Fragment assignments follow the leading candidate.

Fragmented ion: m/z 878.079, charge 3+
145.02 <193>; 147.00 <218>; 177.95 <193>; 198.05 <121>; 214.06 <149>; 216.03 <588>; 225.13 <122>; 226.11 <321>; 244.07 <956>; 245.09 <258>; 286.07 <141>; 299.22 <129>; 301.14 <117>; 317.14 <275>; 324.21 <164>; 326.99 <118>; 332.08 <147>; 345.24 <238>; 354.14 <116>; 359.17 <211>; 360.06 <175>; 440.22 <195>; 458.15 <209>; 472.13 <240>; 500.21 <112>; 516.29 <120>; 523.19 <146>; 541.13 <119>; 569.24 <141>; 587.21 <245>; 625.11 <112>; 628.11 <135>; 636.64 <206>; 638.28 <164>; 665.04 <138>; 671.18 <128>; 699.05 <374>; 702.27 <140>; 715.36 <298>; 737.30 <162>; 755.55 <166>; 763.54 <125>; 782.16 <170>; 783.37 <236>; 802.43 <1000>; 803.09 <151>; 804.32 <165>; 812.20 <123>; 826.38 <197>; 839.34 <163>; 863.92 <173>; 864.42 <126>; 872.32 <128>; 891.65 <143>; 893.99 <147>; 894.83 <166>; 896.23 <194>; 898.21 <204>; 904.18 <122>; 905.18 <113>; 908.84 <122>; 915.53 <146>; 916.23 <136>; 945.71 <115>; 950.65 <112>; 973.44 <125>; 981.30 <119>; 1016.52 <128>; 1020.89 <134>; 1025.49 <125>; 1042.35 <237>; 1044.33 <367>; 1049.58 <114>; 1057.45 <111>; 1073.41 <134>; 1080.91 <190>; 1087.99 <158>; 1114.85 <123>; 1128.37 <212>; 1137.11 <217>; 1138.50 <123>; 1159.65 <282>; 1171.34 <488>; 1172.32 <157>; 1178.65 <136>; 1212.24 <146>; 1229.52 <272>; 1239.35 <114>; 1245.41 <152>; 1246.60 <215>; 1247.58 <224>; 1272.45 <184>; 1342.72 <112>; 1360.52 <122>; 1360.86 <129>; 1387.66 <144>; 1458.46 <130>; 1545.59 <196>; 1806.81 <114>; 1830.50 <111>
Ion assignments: 147.00 [y1 +K], 244.07 [y2 +P], 587.21 [y5 +ELT], 715.36 [y6 +K], 802.43 [y7 +S], 915.53 [y8 +L], 1044.33 [y9 +E], 1159.65 [y10 +D], 1246.60 [y11 +S], 1360.52 [y12 +N], 1806.81 [y16], 904.18 [y16^2], 1080.91 [y19^2 +TDH], 1137.11 [y20^2 +L], 145.02 [b1 +(carb)-T], 826.38 [b7], 1042.35 [b9 +SE], 1171.34 [b10 +E], 1272.45 [b11 +T], 636.64 [b11^2], 737.30 [b13^2 +NS], 1087.99 [b19^2], 226.11 [y2-H2O], 440.22 [y4-H2O], 569.24 [y5-H2O], 1229.52 [y11-NH3], 671.18 [b6-H2O], 332.08 [a3], 345.24 [y3 or b6^2], 458.15 [y4 or y8^2], 872.32 [parent-H2O^3], 1172.32 [b10 iso1]
Candidates:
  (carb)-TSQLTDHSEETNSDELSKELTPK [medium]
Neutral mass: 2631.215 Da

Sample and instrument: Enzyme used for proteolysis: trypsin. Fragmentation: HCD. Fragment tolerance: 0.5 m/z.